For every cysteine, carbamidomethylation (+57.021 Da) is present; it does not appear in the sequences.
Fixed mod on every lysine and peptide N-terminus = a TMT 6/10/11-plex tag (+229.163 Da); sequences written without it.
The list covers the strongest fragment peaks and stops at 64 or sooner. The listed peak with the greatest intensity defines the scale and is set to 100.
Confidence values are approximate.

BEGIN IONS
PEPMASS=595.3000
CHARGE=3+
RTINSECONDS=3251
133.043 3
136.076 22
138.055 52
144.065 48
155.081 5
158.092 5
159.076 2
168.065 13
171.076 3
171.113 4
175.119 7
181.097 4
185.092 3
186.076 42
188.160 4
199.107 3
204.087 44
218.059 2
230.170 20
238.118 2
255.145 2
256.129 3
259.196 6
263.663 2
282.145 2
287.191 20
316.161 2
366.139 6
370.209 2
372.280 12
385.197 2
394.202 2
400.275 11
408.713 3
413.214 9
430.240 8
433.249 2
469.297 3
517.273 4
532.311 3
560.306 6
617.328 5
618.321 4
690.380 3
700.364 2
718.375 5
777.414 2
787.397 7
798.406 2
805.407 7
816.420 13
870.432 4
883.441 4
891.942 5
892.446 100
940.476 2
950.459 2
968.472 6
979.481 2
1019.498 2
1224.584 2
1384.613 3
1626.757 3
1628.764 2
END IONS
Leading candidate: GICGTSYPTTSPGTR
Confidence: confident
PTMs: only the fixed ones; Calculated monoisotopic mass: 1782.8773 Da; Mass error: +0.5 ppm; Share of listed intensity explained: 54%; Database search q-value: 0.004; Protein match: Desmoglein-3 (DSG3, P32926); Organism: Homo sapiens; Precursor neutral mass: 1782.878 Da
Peak labels: 892.446 (prec(2+)), 136.076 (Y immonium), 287.191 (b1), 230.170 (whole tag), 816.420 (y8), 372.280 (a2), 400.275 (b2), 413.214 (y4-NH3), 430.240 (y4), 787.397 (b6-H2O), 175.119 (y1), 805.407 (b6), 259.196 (a1), 560.306 (b3), 968.472 (b7), 617.328 (b4), 718.375 (b5), 158.092 (y1-NH3), 618.321 (y6), 517.273 (y5), 690.380 (a5), 256.129 (internal PGT), 532.311 (a3), 133.043 (C(cam) immonium), 1384.613 (y13), 408.713 (y8(2+)), 940.476 (a7), 777.414 (a6), 950.459 (b7-H2O), 238.118 (internal PGT-H2O), 798.406 (y8-H2O), 1224.584 (y12), 700.364 (b5-H2O), 979.481 (y9), 316.161 (y3-NH3)

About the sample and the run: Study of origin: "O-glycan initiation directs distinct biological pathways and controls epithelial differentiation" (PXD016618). Organism(s): Homo sapiens. Digested with trypsin.